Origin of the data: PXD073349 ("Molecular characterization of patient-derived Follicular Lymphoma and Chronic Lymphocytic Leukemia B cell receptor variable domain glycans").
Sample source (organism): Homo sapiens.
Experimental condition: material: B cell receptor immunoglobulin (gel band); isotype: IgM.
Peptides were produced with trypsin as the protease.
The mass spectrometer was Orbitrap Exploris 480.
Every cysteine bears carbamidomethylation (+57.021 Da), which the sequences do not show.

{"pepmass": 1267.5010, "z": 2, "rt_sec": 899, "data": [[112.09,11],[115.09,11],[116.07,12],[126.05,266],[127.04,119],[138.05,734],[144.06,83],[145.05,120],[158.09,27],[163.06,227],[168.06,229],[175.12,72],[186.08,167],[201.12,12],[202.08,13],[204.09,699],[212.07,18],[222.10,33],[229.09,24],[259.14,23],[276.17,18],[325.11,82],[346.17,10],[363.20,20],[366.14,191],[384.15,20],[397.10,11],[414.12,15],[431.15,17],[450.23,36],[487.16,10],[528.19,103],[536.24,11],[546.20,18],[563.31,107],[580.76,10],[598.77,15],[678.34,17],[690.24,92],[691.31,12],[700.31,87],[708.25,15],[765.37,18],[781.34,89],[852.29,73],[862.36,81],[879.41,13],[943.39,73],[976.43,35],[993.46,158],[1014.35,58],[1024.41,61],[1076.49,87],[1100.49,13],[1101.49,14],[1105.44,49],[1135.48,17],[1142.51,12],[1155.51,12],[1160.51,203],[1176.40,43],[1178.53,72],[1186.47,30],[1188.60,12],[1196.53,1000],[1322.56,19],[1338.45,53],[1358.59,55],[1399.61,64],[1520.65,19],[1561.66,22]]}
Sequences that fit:
* N[+1540.5285]NSDISSTR, probability 0.90
Elemental formula: C95H160N16O63 | Error: +2.6 ppm | Cleavages seen: 8 of 8 | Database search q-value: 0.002 | Measured neutral mass: 2532.987 Da
Ions assigned: 1196.53 -> Y1, 138.05 -> HexNAc fragment, 204.09 -> HexNAc, 168.06 -> HexNAc-2H2O, 366.14 -> HexHexNAc, 186.08 -> HexNAc-H2O, 993.46 -> Y0, 563.31 -> y5, 528.19 -> Hex2HexNAc, 781.34 -> Y3²⁺, 700.31 -> Y2²⁺, 144.06 -> HexNAc fragment, 862.36 -> Y4²⁺, 943.39 -> Y5²⁺, 175.12 -> y1, 1399.61 -> Y2, 450.23 -> y4, 158.09 -> y1-NH3, 229.09 -> b2, 259.14 -> y2-NH3, 1561.66 -> Y3, 363.20 -> y3, 276.17 -> y2, 212.07 -> b2-NH3, 765.37 -> y7, 678.34 -> y6, 431.15 -> b4, 414.12 -> b4-NH3, 598.77 -> Y1²⁺, 879.41 -> y8, 202.08 -> int(NS), 201.12 -> int(IS), 112.09 -> imm(R-NH3), 346.17 -> y3-NH3